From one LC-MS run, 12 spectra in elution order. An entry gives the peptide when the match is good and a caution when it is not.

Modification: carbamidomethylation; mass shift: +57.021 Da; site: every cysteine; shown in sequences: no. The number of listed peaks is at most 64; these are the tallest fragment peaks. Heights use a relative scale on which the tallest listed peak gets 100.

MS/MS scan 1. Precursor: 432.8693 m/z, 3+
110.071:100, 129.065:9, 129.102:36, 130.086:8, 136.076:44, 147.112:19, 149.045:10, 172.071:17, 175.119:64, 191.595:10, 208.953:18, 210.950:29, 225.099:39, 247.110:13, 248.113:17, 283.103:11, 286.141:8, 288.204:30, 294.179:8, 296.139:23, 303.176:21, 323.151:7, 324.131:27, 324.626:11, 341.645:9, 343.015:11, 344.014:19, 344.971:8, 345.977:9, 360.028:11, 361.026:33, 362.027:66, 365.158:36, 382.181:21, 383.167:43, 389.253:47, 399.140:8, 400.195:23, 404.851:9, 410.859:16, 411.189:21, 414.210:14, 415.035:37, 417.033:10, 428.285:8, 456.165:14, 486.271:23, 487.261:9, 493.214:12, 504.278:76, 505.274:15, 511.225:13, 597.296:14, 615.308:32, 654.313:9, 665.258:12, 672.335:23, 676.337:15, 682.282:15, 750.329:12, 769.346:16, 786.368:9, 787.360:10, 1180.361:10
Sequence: none found

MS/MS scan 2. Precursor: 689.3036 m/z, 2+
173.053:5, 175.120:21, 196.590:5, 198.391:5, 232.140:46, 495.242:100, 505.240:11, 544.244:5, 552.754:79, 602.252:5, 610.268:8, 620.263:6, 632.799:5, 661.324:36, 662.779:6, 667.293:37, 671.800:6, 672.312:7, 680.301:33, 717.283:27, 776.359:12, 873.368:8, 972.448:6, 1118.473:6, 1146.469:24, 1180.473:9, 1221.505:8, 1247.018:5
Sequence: TGDDGRDGVGSEGR
Chance of being right: 0.99
Alternative assignments: none
Annotation: 175.12 = y_1, 232.14 = y_2, 505.24 = y_5, 661.32 = y_7, 776.36 = y_8, 495.24 = y_10²⁺, 552.75 = y_11²⁺, 610.27 = y_12²⁺, 602.25 = b_6, 717.28 = b_7, 873.37 = b_9, 1146.47 = b_12, 972.45 = y_10-NH3, 544.24 = y_11-NH3²⁺, 1118.47 = a_12, 680.30 = p-H2O²⁺

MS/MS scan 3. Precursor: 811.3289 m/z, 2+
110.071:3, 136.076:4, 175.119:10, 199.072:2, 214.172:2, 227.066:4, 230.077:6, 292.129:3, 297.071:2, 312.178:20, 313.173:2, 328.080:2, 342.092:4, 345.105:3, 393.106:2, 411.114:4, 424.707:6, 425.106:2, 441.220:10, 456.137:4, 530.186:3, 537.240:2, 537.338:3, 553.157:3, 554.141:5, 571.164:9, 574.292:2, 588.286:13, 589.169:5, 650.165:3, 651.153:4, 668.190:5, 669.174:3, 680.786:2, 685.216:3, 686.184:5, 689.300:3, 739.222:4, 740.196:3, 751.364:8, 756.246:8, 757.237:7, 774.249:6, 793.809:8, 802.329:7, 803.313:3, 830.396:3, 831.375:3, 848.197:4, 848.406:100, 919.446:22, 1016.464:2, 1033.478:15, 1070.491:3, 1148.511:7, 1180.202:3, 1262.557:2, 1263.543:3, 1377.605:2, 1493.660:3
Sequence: EDDNDNAPYFEHR
Chance of being right: 0.99
Alternative assignments: none
Annotation: 175.12 = y_1, 312.18 = y_2, 441.22 = y_3, 588.29 = y_4, 751.36 = y_5, 848.41 = y_6, 424.71 = y_6²⁺, 919.45 = y_7, 1033.48 = y_8, 1148.51 = y_9, 1262.56 = y_10, 1377.61 = y_11, 689.30 = y_11²⁺, 589.17 = b_5, 774.25 = b_7, 830.40 = y_6-H2O, 831.38 = y_6-NH3, 1016.46 = y_8-NH3, 680.79 = y_11-NH3²⁺, 227.07 = b_2-H2O, 342.09 = b_3-H2O, 456.14 = b_4-H2O, 571.16 = b_5-H2O, 685.22 = b_6-H2O, 686.18 = b_6-NH3, 756.25 = b_7-H2O, 757.24 = b_7-NH3, 802.33 = p-H2O²⁺, 230.08 = int. DN, 345.11 = int. DDN, 110.07 = H immonium, 136.08 = Y immonium

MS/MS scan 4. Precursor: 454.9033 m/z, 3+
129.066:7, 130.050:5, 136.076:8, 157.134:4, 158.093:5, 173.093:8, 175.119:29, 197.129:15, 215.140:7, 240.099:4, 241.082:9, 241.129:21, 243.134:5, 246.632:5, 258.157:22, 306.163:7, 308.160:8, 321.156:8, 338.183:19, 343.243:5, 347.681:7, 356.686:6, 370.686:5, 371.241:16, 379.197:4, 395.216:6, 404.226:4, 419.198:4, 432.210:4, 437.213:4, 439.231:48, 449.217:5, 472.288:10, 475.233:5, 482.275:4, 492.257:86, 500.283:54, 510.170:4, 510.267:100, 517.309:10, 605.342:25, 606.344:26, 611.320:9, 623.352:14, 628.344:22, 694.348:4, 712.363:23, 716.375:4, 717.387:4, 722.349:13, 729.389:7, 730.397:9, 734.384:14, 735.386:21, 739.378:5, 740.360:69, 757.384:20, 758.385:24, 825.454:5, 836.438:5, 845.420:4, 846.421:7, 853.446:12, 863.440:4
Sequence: no reliable match

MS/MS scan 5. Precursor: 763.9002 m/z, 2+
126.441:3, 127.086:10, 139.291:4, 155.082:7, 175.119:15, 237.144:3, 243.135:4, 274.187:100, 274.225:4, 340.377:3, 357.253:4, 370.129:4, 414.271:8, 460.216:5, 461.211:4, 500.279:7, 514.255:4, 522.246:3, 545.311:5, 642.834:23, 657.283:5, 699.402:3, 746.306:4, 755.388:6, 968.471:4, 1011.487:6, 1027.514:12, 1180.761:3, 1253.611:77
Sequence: LETRPNQEGIDVR
Chance of being right: 0.85
Alternative assignments: none
Annotation: 175.12 = y_1, 274.19 = y_2, 1027.51 = y_9, 514.26 = y_9²⁺, 642.83 = y_11²⁺, 243.14 = b_2, 500.28 = b_4, 968.47 = b_8, 1253.61 = b_11, 755.39 = p-NH3²⁺

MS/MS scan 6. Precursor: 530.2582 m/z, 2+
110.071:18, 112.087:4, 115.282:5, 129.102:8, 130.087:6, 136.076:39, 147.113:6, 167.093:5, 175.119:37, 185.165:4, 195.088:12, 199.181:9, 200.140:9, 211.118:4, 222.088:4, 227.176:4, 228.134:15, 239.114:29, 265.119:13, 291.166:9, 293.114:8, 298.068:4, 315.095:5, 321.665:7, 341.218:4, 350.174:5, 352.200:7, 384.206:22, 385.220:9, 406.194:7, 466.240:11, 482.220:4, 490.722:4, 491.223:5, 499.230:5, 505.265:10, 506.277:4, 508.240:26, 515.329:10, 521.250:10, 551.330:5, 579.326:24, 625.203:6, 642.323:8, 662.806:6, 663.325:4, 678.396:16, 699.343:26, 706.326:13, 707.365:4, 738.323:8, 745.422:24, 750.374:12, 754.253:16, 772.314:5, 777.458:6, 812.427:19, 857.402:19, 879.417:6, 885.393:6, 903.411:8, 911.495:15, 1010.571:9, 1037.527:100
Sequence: YETELNLR, carrying a sodium ion in place of a proton (+21.982 Da) at an undetermined site
Chance of being right: 0.90
Alternative assignments: none
Annotation: 175.12 = y_1, 515.33 = y_4, 745.42 = y_6, 315.10 = b_2, 772.31 = b_6, 885.39 = b_7, 385.22 = y_3-NH3, 879.42 = y_7-NH3, 857.40 = a_7, 521.25 = p-H2O²⁺, 112.09 = R-NH3 immonium, 136.08 = Y immonium

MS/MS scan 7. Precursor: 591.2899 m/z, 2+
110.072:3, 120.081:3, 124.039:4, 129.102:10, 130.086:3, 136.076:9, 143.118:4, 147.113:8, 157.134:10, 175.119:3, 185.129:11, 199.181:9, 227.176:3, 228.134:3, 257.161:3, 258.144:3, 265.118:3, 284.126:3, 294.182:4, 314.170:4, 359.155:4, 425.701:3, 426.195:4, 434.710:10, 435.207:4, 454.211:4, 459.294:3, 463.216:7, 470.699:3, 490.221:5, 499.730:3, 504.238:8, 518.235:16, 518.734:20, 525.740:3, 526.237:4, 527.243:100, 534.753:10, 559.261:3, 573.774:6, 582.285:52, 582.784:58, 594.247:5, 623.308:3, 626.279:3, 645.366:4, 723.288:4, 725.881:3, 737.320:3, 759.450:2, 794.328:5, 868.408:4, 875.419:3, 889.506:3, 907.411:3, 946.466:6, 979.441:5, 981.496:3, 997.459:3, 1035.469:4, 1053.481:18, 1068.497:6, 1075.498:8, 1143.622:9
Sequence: LAELEEALQK + a calcium ion in place of two protons (+37.947 Da) (site open)
Chance of being right: 0.90
Alternative assignments: none
Annotation: 147.11 = y_1, 459.29 = y_4, 626.28 = y_5, 868.41 = y_7, 434.71 = y_7²⁺, 997.46 = y_8, 1068.50 = y_9, 534.75 = y_9²⁺, 185.13 = b_2, 314.17 = b_3, 723.29 = b_6, 794.33 = b_7, 907.41 = b_8, 1035.47 = b_9, 129.10 = y_1-H2O, 130.09 = y_1-NH3, 257.16 = y_2-H2O, 258.14 = y_2-NH3, 737.32 = y_6-H2O, 425.70 = y_7-H2O²⁺, 426.20 = y_7-NH3²⁺, 979.44 = y_8-H2O, 490.22 = y_8-H2O²⁺, 525.74 = y_9-H2O²⁺, 526.24 = y_9-NH3²⁺, 157.13 = a_2, 582.29 = p-H2O²⁺, 582.78 = p-NH3²⁺

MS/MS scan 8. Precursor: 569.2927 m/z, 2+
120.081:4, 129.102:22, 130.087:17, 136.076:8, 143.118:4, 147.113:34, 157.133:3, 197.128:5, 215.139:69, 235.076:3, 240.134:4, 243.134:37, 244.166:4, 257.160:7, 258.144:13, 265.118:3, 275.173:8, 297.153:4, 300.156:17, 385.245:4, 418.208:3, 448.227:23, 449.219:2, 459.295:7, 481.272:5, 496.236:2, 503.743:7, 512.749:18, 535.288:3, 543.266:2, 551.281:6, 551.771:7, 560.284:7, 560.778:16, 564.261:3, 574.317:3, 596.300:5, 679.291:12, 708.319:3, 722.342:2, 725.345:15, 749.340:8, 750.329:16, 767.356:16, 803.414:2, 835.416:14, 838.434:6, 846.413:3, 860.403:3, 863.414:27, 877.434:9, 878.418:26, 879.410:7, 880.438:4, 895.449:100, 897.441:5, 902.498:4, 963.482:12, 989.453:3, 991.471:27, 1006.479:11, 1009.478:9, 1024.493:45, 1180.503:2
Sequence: LEGLEDALQK and a sodium ion in place of a proton (+21.982 Da), position not fixed by the fragments
Chance of being right: 0.90
Alternative assignments: none
Annotation: 147.11 = y_1, 275.17 = y_2, 459.30 = y_4, 574.32 = y_5, 725.35 = y_6, 838.43 = y_7, 895.45 = y_8, 448.23 = y_8²⁺, 1024.49 = y_9, 512.75 = y_9²⁺, 243.13 = b_2, 300.16 = b_3, 564.26 = b_5, 679.29 = b_6, 750.33 = b_7, 863.41 = b_8, 991.47 = b_9, 129.10 = y_1-H2O, 130.09 = y_1-NH3, 257.16 = y_2-H2O, 258.14 = y_2-NH3, 708.32 = y_6-NH3, 877.43 = y_8-H2O, 878.42 = y_8-NH3, 1006.48 = y_9-H2O, 503.74 = y_9-H2O²⁺, 215.14 = a_2, 835.42 = a_8, 963.48 = a_9, 560.28 = p-H2O²⁺, 560.78 = p-NH3²⁺, 265.12 = int. LE[Cation:Na]

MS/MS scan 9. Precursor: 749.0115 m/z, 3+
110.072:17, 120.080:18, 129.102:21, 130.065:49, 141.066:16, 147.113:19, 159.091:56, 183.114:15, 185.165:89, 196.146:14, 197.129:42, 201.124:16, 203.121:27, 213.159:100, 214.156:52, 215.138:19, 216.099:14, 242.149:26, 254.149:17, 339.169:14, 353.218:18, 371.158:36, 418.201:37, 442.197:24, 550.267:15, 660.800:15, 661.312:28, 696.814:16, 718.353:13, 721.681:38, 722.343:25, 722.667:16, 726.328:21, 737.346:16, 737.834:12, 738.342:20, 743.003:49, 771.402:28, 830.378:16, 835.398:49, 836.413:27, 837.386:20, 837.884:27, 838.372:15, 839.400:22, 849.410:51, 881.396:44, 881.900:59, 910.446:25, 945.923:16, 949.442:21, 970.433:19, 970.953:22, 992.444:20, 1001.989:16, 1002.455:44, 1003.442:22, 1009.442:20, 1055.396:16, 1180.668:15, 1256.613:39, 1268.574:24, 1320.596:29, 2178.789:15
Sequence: QLNSESLSQWTNPSTM[Oxidation]ANAK plus a sodium ion in place of a proton (+21.982 Da), site not determined
Chance of being right: 0.40
Alternative assignments: none
Annotation: 147.11 = y_1, 550.27 = y_5, 738.34 = y_7, 835.40 = y_8, 418.20 = y_8²⁺, 949.44 = y_9, 726.33 = y_13²⁺, 1002.46 = y_18²⁺, 242.15 = b_2, 881.40 = b_8, 1009.44 = b_9, 129.10 = y_1-H2O, 201.12 = y_2-NH3, 771.40 = y_8-CH4SO, 970.43 = y_18-CH4SO²⁺, 339.17 = b_3-NH3, 992.44 = b_9-NH3, 214.16 = a_2, 743.00 = p-H2O³⁺, 159.09 = W immonium

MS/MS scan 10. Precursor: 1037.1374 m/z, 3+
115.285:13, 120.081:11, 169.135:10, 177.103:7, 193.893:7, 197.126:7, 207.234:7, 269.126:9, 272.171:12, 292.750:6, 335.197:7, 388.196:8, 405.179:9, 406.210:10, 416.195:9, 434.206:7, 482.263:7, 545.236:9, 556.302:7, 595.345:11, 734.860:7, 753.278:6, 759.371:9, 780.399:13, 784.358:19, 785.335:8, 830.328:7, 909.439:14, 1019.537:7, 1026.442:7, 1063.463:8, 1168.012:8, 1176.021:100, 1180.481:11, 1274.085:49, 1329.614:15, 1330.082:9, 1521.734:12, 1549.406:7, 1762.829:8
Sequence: SAAGFEPVPECSDGAIHSW[Dioxidation]AVEGPQPEPR
Chance of being right: 0.35
Alternative assignments: none
Annotation: 272.17 = y_2, 780.40 = y_7, 909.44 = y_8, 1521.73 = y_13, 1762.83 = y_16, 1176.02 = y_21²⁺, 1274.09 = y_23²⁺, 434.21 = b_5, 759.37 = b_8, 1329.61 = y_24-H2O²⁺, 1330.08 = y_24-NH3²⁺, 269.13 = b_4-H2O, 416.20 = b_5-H2O, 545.24 = b_6-H2O, 406.21 = a_5, 169.14 = int. PV-CO, 197.13 = int. PV, 405.18 = int. AGFE, 120.08 = F immonium

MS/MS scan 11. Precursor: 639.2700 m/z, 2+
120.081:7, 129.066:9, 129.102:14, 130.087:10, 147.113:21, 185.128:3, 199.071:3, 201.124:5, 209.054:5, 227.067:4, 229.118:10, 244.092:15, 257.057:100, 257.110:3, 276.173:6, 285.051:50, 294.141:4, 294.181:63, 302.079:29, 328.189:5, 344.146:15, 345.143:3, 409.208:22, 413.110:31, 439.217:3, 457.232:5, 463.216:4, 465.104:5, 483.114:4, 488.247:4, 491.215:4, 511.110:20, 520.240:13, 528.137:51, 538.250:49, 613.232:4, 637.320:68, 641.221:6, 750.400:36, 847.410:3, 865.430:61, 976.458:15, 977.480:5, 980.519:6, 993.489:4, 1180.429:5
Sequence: NM[Oxidation]EDLVEDFK and a sodium ion in place of a proton (+21.982 Da), position not fixed by the fragments
Chance of being right: 0.90
Alternative assignments: none
Annotation: 147.11 = y_1, 294.18 = y_2, 409.21 = y_3, 538.25 = y_4, 637.32 = y_5, 750.40 = y_6, 865.43 = y_7, 413.11 = b_3, 528.14 = b_4, 641.22 = b_5, 129.10 = y_1-H2O, 130.09 = y_1-NH3, 276.17 = y_2-H2O, 520.24 = y_4-H2O, 511.11 = b_4-NH3, 201.12 = int. DL-CO, 229.12 = int. DL, 328.19 = int. DLV, 344.15 = int. VED, 457.23 = int. DLVE, 491.22 = int. VEDF, 120.08 = F immonium

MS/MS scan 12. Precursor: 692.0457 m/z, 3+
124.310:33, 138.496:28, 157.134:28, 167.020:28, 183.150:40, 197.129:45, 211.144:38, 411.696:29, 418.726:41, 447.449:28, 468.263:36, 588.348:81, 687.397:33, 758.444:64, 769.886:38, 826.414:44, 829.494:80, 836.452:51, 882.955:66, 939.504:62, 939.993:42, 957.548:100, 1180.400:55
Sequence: no reliable match

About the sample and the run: The sample derives from Homo sapiens. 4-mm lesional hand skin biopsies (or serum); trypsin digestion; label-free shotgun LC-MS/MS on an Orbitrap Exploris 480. Sample details: material: skin. Digested with trypsin. Run on Orbitrap Exploris 480, fragmented with HCD.